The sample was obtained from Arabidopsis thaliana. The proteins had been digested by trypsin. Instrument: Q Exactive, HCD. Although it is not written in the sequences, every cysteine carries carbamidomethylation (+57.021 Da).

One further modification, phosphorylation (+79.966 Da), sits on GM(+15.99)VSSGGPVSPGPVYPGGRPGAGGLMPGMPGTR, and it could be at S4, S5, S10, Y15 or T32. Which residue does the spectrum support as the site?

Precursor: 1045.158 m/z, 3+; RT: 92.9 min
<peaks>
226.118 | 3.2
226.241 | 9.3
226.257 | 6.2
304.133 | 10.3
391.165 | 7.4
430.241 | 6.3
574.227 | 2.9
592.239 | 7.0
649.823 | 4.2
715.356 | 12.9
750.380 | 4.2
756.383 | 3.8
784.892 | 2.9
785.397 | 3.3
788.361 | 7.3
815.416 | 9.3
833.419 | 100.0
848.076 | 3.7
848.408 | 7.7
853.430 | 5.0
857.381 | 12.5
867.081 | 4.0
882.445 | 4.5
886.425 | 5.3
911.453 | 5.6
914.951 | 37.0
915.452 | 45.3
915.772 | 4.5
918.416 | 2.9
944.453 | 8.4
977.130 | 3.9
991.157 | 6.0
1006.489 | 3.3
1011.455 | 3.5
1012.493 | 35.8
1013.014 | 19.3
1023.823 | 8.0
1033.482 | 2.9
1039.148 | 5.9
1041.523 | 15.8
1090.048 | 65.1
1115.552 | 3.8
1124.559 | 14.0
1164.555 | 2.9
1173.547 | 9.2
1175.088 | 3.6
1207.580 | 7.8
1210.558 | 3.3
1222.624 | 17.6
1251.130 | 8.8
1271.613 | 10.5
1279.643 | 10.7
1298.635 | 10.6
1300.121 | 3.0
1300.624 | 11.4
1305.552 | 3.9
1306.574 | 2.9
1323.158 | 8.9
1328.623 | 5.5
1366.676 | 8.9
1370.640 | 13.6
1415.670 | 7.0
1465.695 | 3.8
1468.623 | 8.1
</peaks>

The modification is placed on S10, which gives GM(+15.99)VSSGGPVS(+79.97)PGPVYPGGRPGAGGLMPGMPGTR. The ions b(9) at 788.361, y(24) 2+ at 1173.547 and y(26) 2+ at 1271.613 fit S10 and not S5. Compatible with y(19) 2+ at 914.951, y(21) 2+ at 1013.014 and y(23) 2+ at 1090.048: S10. Not compatible: Y15. Placement on S10 fits b(4) at 391.165, y(24) 2+ at 1173.547 and y(26) 2+ at 1271.613; placement on S4 does not.

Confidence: 99%
Peak labels: 226.118 -> int(PGA), 304.133 -> b(3), 391.165 -> b(4), 430.241 -> y(4), 574.227 -> b(7)-H2O, 592.239 -> b(7), 649.823 -> y(14) 2+, 715.356 -> y(7), 756.383 -> y(16) 2+, 784.892 -> y(17) 2+, 785.397 -> y(17) 2+ isotope, 788.361 -> b(9), 833.419 -> y(18) 2+, 857.381 -> b(10)-H3PO4, 914.951 -> y(19) 2+, 915.452 -> y(19) 2+ isotope, 918.416 -> b(19) 2+, 977.130 -> y(31) 3+, 1011.455 -> b(12)-H3PO4, 1012.493 -> p-H3PO4 3+, 1013.014 -> y(21) 2+, 1023.823 -> p-CH4SO 3+, 1039.148 -> p-H2O 3+, 1041.523 -> y(22) 2+, 1090.048 -> y(23) 2+, 1124.559 -> y(24)-H3PO4 2+, 1173.547 -> y(24) 2+, 1207.580 -> b(14)-H3PO4, 1222.624 -> y(26)-H3PO4 2+, 1251.130 -> y(27)-H3PO4 2+, 1271.613 -> y(26) 2+, 1279.643 -> y(28)-H3PO4 2+, 1298.635 -> y(14), 1300.121 -> y(27) 2+, 1305.552 -> b(14), 1323.158 -> y(29)-H3PO4 2+, 1328.623 -> y(28) 2+, 1366.676 -> y(30)-H3PO4 2+, 1370.640 -> b(15)-H3PO4, 1415.670 -> y(30) 2+, 1468.623 -> b(15)